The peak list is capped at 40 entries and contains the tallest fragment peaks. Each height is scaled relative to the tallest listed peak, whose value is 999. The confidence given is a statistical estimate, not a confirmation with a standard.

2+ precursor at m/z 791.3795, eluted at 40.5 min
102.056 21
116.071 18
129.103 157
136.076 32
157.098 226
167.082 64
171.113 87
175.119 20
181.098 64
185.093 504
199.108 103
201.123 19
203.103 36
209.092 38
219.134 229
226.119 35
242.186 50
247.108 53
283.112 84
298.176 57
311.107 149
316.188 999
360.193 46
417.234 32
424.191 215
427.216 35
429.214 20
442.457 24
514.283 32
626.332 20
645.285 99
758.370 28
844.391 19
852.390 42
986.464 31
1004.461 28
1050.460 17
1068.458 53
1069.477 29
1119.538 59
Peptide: M[+15.9949]YLKGQDSEPTPSL (99%)
Calculated monoisotopic mass: 1580.7392 Da; Precursor mass error: +3.3 ppm; Intensity explained: 82%; Bond coverage: 7 of 13; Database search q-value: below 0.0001; Measured neutral mass: 1580.744 Da; Residues the ladder does not order: M1-Y2, K4-D7, S8-E9, S13-L14
What each peak is: 102.056: imm. E; 136.076: imm. Y; 157.098: int PS-CO; 167.082: int PS-H2O; 171.113: int PT-CO; 181.098: int PT-H2O; 185.093: int PS; 199.108: int PT; 201.123: y_2-H2O; 219.134: y_2; 242.186: int LK; 247.108: b_2-CH4SO; 283.112: a_2; 298.176: y_3-H2O; 311.107: b_2; 316.188: y_3; 360.193: b_3-CH4SO; 417.234: y_4; 424.191: b_3; 514.283: y_5; 852.390: b_7; 1050.460: b_9-H2O; 1068.458: b_9

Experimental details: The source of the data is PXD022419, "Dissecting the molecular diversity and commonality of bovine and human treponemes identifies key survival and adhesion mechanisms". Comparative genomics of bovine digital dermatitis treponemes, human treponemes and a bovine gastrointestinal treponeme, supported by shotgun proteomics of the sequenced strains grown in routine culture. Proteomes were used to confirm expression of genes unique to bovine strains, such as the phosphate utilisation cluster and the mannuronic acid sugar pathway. Conditions of this sample: material: cell pellet. Proteolytic enzyme: trypsin. Spectrometer: Q Exactive.